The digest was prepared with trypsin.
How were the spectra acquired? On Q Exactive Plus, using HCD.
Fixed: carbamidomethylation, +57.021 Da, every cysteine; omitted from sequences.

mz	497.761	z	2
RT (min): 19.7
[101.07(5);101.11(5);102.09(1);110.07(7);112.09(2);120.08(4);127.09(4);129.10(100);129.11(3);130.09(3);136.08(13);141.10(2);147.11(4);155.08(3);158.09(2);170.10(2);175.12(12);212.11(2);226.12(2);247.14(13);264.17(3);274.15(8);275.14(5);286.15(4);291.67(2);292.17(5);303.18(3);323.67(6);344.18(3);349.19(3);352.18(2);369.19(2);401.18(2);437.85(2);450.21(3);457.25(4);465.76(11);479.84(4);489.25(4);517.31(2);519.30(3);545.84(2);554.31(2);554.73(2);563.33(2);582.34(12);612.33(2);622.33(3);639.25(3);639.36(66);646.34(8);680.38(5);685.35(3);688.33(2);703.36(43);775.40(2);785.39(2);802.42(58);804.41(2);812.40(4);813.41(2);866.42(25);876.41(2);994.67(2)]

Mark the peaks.
y1 = 175.12, y2 = 303.18, y3 = 450.21, y5 = 646.34, y5 2+ = 323.67, y6 = 703.36, y6 2+ = 352.18, y7 = 866.42, b2 = 292.17, b3 = 349.19, y1-NH3 = 158.09, y2-NH3 = 286.15, y5-CH4SO = 582.34, y5-CH4SO 2+ = 291.67, y6-CH4SO = 639.36, y7-CH4SO = 802.42, b2-H2O = 274.15, b2-NH3 = 275.14, a1 = 101.11, a2 = 264.17, precursor-CH4SO 2+ = 465.76, precursor-NH3 2+ = 489.25, imm Q = 101.07, imm R-NH3 = 112.09, imm R = 129.11, imm Y = 136.08

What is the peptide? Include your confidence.
KYGPVM[Oxidation]QR, firm, 99%

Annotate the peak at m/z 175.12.
The peak at m/z 175.12 comes from y1, that is, the last residue (R), charge 1+.

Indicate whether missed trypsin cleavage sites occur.
The number of missed sites is 1: after K1.